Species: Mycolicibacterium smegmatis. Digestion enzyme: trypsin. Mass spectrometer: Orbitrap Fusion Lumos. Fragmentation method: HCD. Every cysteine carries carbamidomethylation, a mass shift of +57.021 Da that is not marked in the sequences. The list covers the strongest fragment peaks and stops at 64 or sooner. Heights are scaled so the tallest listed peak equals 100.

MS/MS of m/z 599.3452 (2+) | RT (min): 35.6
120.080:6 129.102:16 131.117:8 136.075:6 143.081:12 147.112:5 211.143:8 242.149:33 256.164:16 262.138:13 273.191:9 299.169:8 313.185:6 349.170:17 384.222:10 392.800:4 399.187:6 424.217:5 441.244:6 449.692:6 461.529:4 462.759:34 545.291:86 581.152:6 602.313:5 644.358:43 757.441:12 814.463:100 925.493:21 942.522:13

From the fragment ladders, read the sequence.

The precursor appears at m/z 599.3452 with charge 2+; its neutral mass is 1196.676 Da.

Beginning at water plus a proton (19.018), read the y ions from the C-terminus:
y1 147.112: +128.094 = K
y2 262.138: +115.026 = D
y3 349.170: +87.032 = S
y5 545.291: +196.121 = a mass that would fit P + V
y6 644.358: +99.067 = V
y7 757.441: +113.083 = L/I
y8 814.463: +57.022 = G
y9 942.522: +128.059 = Q
From the last y ion to the intact peptide (MH+): 255.16 = a mass that would fit R + V

b ladder as read from the N-terminus, with a proton (1.007) as the base:
b2 143.081: +142.074 = a gap consistent with A + A
b3 256.164: +113.083 = L/I
b4 384.222: +128.058 = Q
b5 441.244: +57.022 = G

Putting the steps together: {142.074}LQGLV{196.121}SDK. This is not a full sequence. Read L as L or I.

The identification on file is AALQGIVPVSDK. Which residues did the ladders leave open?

- AA: calculated 142.074, observed 142.074
- PV: calculated 196.121, observed 196.121
Peptide mass: 1196.676 Da (calculated).

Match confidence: high
Annotated peaks:
- y1-H2O+, 129.102
- b2+, 143.081
- y1+, 147.112
- internal LQ, 242.149
- b3+, 256.164
- y2+, 262.138
- internal LQG, 299.169
- internal ALQ, 313.185
- y3+, 349.170
- b4+, 384.222
- internal PVSD, 399.187
- b5-NH3+, 424.217
- b5+, 441.244
- y9-H2O++, 462.759
- y5+, 545.291
- y6+, 644.358
- y7+, 757.441
- y8+, 814.463
- y9-NH3+, 925.493
- y9+, 942.522